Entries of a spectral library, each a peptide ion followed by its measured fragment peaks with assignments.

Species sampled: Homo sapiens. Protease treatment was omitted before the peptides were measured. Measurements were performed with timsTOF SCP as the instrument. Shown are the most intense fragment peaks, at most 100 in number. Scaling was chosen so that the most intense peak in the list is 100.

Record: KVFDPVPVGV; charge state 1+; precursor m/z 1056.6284
> 268.14:1
> 312.16:1 = internal-DPV
> 325.22:2
> 337.21:2
> 345.20:2
> 360.17:1
> 362.17:1 = internal-VFD
> 371.23:32 = y4
> 373.22:7
> 375.24:4 = b3
> 383.23:1
> 393.25:2 = internal-PVPV
> 396.30:3
> 398.25:1
> 415.28:1
> 431.24:2
> 443.23:2
> 444.26:5
> 457.13:1
> 459.22:5 = internal-VFDP
> 462.28:2 = a4
> 470.29:1 = y5
> 472.27:5
> 474.29:2
> 490.27:18 = b4
> 492.28:4
> 513.28:5
> 516.24:2
> 519.28:1
> 524.28:1
> 527.30:1
> 530.29:1
> 533.29:2
> 538.31:1
> 539.32:3
> 544.32:3
> 550.34:2
> 558.30:4
> 567.35:26 = y6
> 569.34:3
> 571.36:1
> 572.36:4
> 574.30:1
> 583.35:1
> 587.33:2 = b5
> 590.33:2
> 611.29:1
> 614.31:1
> 614.40:1
> 628.31:6
> 628.46:1
> 639.34:1
> 641.38:1
> 656.35:2
> 658.39:33 = a6
> 660.40:3
> 668.38:6 = b6-H2O
> 675.34:2
> 682.42:9
> 684.38:3
> 686.39:84 = b6
> 695.46:1
> 698.37:2
> 709.38:1
> 737.40:1
> 743.37:2
> 756.41:1
> 759.44:2
> 768.49:2
> 783.45:4 = b7
> 833.42:1
> 837.46:1
> 839.42:2
> 854.53:3 = a8
> 860.39:1
> 871.49:1
> 882.52:18 = b8
> 922.49:1
> 927.36:1
> 928.52:2 = y9
> 937.49:1
> 939.56:3
> 941.53:2
> 959.51:2
> 1028.58:3
> 1031.34:1
> 1039.61:1
> 1041.56:5
> 1058.59:100
> 1063.21:1
Confidence: 99%

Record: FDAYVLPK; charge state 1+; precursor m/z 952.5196
> 207.12:1
> 227.14:2
> 235.12:4 = a2
> 244.17:21 = y2
> 246.18:2
> 263.11:38 = b2
> 288.14:3
> 289.16:5
> 290.12:1
> 290.18:1
> 305.11:2
> 306.15:2 = a3
> 311.21:1
> 318.15:2
> 322.14:2
> 332.13:1
> 334.14:95 = b3
> 350.14:36 = internal-DAY
> 357.25:37 = y3
> 358.61:1
> 359.45:1
> 361.90:1
> 362.17:9
> 376.19:10
> 388.19:11
> 393.17:2
> 399.23:2
> 402.21:5
> 405.22:2
> 413.28:2
> 419.25:4
> 421.21:6
> 429.25:2
> 431.19:1
> 431.27:2
> 433.21:16
> 443.20:2
> 445.25:4
> 447.24:11
> 449.21:32 = internal-DAYV
> 450.28:3
> 451.18:13
> 454.25:2
> 456.32:5 = y4
> 461.19:2
> 463.22:2
> 468.17:2
> 469.21:79 = a4
> 472.22:2
> 475.27:2
> 479.22:10
> 481.23:2
> 495.30:4
> 497.20:100 = b4
> 499.13:1
> 501.27:3
> 507.19:2
> 518.30:3
> 519.26:4
> 523.27:5
> 525.24:5
> 528.28:3
> 533.24:2
> 534.29:5
> 537.27:8
> 546.30:5
> 549.23:4
> 551.25:21
> 554.34:1
> 562.29:3
> 563.29:6
> 565.27:11
> 566.35:1
> 568.28:40 = a5
> 569.19:3
> 574.28:2
> 578.26:7 = b5-H2O
> 582.30:13
> 594.29:6
> 595.13:1
> 596.27:76 = b5
> 610.29:9
> 619.39:7 = y5
> 620.31:2
> 624.26:2
> 630.37:2
> 638.32:8
> 663.35:3
> 664.34:11
> 681.36:11 = a6
> 689.33:2
> 690.42:8 = y6
> 692.35:2
> 709.35:13 = b6
> 805.45:2 = y7
> 823.43:2
> 859.32:2
> 908.52:2
Confidence: 99%

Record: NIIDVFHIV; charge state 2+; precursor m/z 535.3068
> 200.14:3 = a2
> 228.14:4 = b2
> 231.17:1 = y2
> 279.17:1
> 282.19:2
> 284.51:2
> 295.14:1
> 311.69:1
> 320.17:1
> 341.22:7 = b3
> 342.73:1
> 349.21:2
> 349.72:3
> 352.19:1
> 356.20:2
> 368.23:3 = y3
> 384.21:3 = internal-VFH
> 392.17:2
> 398.23:2 = internal-FHI
> 402.67:1
> 408.20:1
> 408.76:1
> 415.72:1
> 425.13:1
> 429.61:1
> 456.25:5 = b4
> 456.33:1
> 458.79:1
> 482.23:3
> 491.24:2
> 495.05:2
> 497.29:2 = y4-H2O
> 499.23:5 = internal-DVFH
> 513.17:2
> 514.82:2
> 515.30:9 = y4
> 516.30:3 = y4 isotope
> 518.77:2
> 526.70:2
> 526.79:2 = precursor-NH3++
> 527.25:5
> 540.22:2
> 555.32:2 = b5
> 568.30:2
> 578.05:1
> 584.32:5
> 587.34:1
> 589.35:2
> 600.16:1
> 605.18:1
> 612.32:29
> 614.37:16 = y5
> 625.35:1
> 672.31:1
> 680.37:1
> 685.38:1
> 687.34:1
> 697.41:5
> 700.42:1
> 725.40:27
> 729.28:1
> 729.40:39 = y6
> 735.39:2
> 737.47:4
> 738.37:2
> 742.42:2
> 772.32:1
> 796.54:1
> 809.35:2
> 824.48:3 = y7-H2O
> 842.48:100 = y7
> 848.47:2
> 852.46:2
> 895.43:2
> 940.46:4
> 951.45:5
> 965.55:9
> 1069.49:43
> 1072.32:3
> 1418.85:3
> 1687.97:1
Confidence: 99%

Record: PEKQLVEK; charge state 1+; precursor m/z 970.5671
> 242.15:4 = internal-QL
> 268.13:5
> 355.20:17 = b3
> 358.23:4
> 375.22:8 = y3
> 385.21:4
> 445.20:2
> 447.23:8
> 448.23:2
> 465.26:4 = b4-H2O
> 466.24:6 = b4-NH3
> 468.29:3
> 471.33:4
> 483.25:12 = b4
> 488.31:15 = y4
> 499.29:3 = internal-EKQL
> 537.31:3
> 551.35:3
> 568.35:10 = a5
> 577.26:4
> 579.32:4 = b5-NH3
> 582.33:2
> 584.26:3
> 585.39:3
> 596.34:52 = b5
> 598.51:2
> 598.63:2
> 599.33:10 = y5-NH3
> 607.33:5
> 608.26:2
> 616.38:11 = y5
> 617.37:4
> 618.61:1
> 627.36:3
> 653.22:3
> 656.37:3
> 664.19:4
> 667.42:3 = a6
> 677.40:3 = b6-H2O
> 680.28:3
> 694.29:2
> 695.41:100 = b6
> 695.70:1
> 697.06:3
> 697.77:1
> 710.39:3
> 711.30:4
> 727.39:4
> 744.46:38 = y6
> 755.40:3
> 796.47:3 = a7
> 806.44:11 = b7-H2O
> 813.48:2
> 824.46:41 = b7
> 827.87:2
> 843.38:3
> 843.47:2
> 883.48:3
> 926.55:5
> 927.31:5
> 929.51:3
> 952.56:10 = precursor-H2O
> 953.45:2
> 954.57:5
> 973.77:3
> 974.13:2
> 977.96:1
> 979.56:1
Confidence: 99%